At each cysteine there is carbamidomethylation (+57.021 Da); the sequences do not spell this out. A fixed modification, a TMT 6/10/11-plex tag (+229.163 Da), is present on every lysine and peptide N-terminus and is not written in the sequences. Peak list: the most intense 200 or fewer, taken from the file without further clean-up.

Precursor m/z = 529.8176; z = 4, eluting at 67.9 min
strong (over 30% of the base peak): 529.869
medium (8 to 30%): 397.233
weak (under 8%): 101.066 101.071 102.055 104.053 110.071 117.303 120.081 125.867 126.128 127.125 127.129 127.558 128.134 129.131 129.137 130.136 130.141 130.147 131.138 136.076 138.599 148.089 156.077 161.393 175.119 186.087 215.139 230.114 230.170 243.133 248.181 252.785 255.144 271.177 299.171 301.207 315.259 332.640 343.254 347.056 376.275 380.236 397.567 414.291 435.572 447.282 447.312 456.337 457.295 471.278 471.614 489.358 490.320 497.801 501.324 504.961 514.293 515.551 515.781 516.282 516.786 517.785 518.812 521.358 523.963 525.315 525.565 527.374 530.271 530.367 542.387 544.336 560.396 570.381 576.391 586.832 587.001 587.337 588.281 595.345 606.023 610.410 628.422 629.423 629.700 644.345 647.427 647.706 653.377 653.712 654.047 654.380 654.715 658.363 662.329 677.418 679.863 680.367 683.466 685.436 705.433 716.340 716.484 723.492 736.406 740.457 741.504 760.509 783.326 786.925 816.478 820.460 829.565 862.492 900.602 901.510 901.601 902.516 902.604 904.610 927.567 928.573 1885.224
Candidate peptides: {"ALLTLADGRRDESLK": 0.99}
Modifications: only the fixed ones
Theoretical neutral mass: 2115.2417 Da
Precursor mass error: -0.2 ppm
Explained intensity: 33%
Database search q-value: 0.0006
Protein match: Annexin (ANXA3, A0ABI7Z9A7)
Residues: 301-315
Species: Felis catus
Precursor neutral mass: 2115.241 Da
Residues whose order the peaks leave open: G8-R10
Interpreted peaks:
* 102.055 = Imm-E
* 126.128 = reporter ion
* 127.125 = reporter ion
* 127.129 = reporter ion
* 128.134 = reporter ion
* 129.131 = reporter ion
* 129.137 = reporter ion
* 130.136 = reporter ion
* 130.141 = reporter ion
* 130.147 = reporter ion
* 131.138 = reporter ion
* 215.139 = int LT
* 230.170 = cleaved tag
* 301.207 = b1
* 376.275 = y1
* 397.233 = y8(3+)
* 397.567 = y8(3+)+i
* 414.291 = b2
* 435.572 = y9(3+)
* 471.278 = b11(3+)
* 471.614 = b11(3+)+i
* 489.358 = y2
* 514.293 = b12(3+)
* 525.315 = p-H2O(4+)
* 525.565 = p-NH3(4+)
* 527.374 = b3
* 576.391 = y3
* 586.832 = y8-NH3(2+)
* 587.337 = y8-NH3(2+)+i
* 595.345 = y8(2+)
* 606.023 = y14(3+)
* 610.410 = b4-H2O
* 628.422 = b4
* 629.423 = b4+i
* 644.345 = y9-NH3(2+)
* 679.863 = y10-NH3(2+)
* 680.367 = y10-NH3(2+)+i
* 705.433 = y4
* 723.492 = b5-H2O
* 736.406 = y11-NH3(2+)
* 741.504 = b5
* 786.925 = y12-NH3(2+)
* 820.460 = y5
* 927.567 = b7
* 928.573 = b7+i

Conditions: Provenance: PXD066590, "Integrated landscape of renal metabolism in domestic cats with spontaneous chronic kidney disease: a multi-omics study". Species sampled: Felis catus. The sample: material: kidney medulla. The digest was prepared with trypsin. Instrument = Orbitrap Fusion Lumos.